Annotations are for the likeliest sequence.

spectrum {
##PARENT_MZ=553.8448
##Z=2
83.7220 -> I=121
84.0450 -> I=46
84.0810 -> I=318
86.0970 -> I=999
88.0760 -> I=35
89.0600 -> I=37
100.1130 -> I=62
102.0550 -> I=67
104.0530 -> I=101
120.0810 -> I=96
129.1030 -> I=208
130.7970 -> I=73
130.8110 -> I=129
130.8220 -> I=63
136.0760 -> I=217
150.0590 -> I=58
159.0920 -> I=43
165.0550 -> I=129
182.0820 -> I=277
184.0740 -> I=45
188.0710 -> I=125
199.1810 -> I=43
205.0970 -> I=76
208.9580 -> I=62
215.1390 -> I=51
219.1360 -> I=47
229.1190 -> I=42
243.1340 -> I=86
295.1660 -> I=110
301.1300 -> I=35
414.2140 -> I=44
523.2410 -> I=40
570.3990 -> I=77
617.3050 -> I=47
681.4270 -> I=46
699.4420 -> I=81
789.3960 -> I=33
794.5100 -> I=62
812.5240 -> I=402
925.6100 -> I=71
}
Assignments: 182.0820 -> y1 +Y, 295.1660 -> y2 +L, 570.3990 -> b5, 699.4420 -> b6 +E, 812.5240 -> b7 +L, 925.6100 -> b8 +L, 681.4270 -> b6-H2O, 794.5100 -> b7-H2O, 215.1390 -> internal IE-CO, 243.1340 -> internal IE, 84.0450 -> imm. E-H2O, 84.0810 -> imm. K-NH3, 86.0970 -> imm. L/I, 102.0550 -> imm. E, 136.0760 -> imm. Y
First choice: KTKVIELLY (0.99)
Chemical formula: C53H91N11O14
Calculated monoisotopic mass: 1105.6747 Da
Precursor error: +0.3 ppm
Matched intensity: 62%
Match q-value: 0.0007
Source protein: ADP-ribosylation factor-binding protein GGA3 (GGA3, Q9NZ52)
Protein positions: 111-119
Taxon: Homo sapiens
Measured neutral mass: 1105.675 Da
Residues whose order the peaks leave open: K1-I5

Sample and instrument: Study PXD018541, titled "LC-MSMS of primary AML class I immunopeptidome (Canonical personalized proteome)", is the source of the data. Taxonomy: Homo sapiens. Conditions of this sample: material: leukemic blasts; clinical group: acute myeloid leukemia; extract: MHC class I peptides. There was no protease digestion in this experiment. Source instrument: Q Exactive HF.